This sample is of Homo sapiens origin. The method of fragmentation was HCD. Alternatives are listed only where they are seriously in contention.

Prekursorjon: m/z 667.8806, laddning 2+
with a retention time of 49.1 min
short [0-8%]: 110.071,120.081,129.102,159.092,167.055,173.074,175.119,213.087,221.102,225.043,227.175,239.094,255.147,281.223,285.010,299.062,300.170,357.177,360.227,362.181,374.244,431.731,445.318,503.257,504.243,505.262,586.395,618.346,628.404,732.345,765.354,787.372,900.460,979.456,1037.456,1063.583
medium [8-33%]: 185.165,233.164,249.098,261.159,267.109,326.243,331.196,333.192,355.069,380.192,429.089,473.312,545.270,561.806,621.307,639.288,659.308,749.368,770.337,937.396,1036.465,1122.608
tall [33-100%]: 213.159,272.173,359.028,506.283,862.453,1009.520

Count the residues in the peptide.
Residues: 11.

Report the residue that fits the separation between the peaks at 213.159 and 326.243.
Measured gap 113.084 versus residue mass 113.084: a match to leucine or isoleucine (L/I).

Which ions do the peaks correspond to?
{"y4": 506.283, "b2": 213.159, "y8": 1009.520, "y2": 272.173, "y7": 862.453, "a2": 185.165, "y6": 749.368, "y9": 1122.608, "b3": 326.243, "int LF": 261.159, "int LF-CO": 233.164, "y5": 621.307, "y9(2+)": 561.806, "b4": 473.312, "int LLF": 374.244, "y8(2+)": 505.262, "imm F": 120.081, "y2-NH3": 255.147, "y1": 175.119, "int LL": 227.175, "int FLQD": 504.243, "y7(2+)": 431.731, "y10(2+)": 618.346, "int LQD": 357.177, "a4": 445.318, "b9": 1063.583, "b5": 586.395, "y6-NH3": 732.345, "int DP": 213.087, "imm H": 110.071}

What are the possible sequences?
{"VLLFLQDPHPR": 0.99}

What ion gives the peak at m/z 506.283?
The signal at m/z 506.283 is annotated y4: the last 4 residues (PHPR), charge 1+.